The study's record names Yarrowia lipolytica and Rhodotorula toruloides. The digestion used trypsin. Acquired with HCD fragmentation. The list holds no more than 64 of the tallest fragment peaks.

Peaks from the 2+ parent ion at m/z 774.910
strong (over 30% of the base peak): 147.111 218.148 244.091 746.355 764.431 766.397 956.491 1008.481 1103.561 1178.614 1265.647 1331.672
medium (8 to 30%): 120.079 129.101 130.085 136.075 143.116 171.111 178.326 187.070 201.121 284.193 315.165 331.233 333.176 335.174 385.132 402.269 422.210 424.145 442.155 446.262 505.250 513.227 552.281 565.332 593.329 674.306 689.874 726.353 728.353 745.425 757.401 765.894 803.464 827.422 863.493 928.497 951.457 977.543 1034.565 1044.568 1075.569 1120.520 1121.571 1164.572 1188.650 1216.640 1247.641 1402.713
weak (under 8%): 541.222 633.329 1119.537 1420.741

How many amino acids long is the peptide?
14 residues in total.

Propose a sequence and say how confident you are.
RYNAPGSPLFLDAK (almost certain, 99%)

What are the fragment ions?
120.079 immonium F, 129.101 y1-H2O, 130.085 y1-NH3, 136.075 immonium Y, 147.111 y1, 187.070 internal DA, 201.121 y2-NH3, 218.148 y2, 315.165 y3-H2O, 333.176 y3, 422.210 b8++, 446.262 y4, 505.250 b4, 552.281 b10++, 593.329 y5, 728.353 b7-H2O, 746.355 b7, 765.894 precursor-H2O++, 766.397 precursor-NH3++, 803.464 y7, 928.497 a9, 956.491 b9, 1044.568 y10, 1075.569 a10, 1103.561 b10, 1188.650 a11, 1216.640 b11, 1331.672 b12, 1402.713 b13

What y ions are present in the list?
y1, y2, y3, y4, y5, y7 and y10.

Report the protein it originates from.
BY PROTMAP: gi|342321581|gb|EGU13514.1| Methionine aminopeptidase [Rhodotorula glutinis ATCC 204091] (FGENESH: predicted gene_8.169, A0A0K3CHN0, Rhodotorula toruloides), residues 177 to 190 (not unique: other genes encoding it, 3).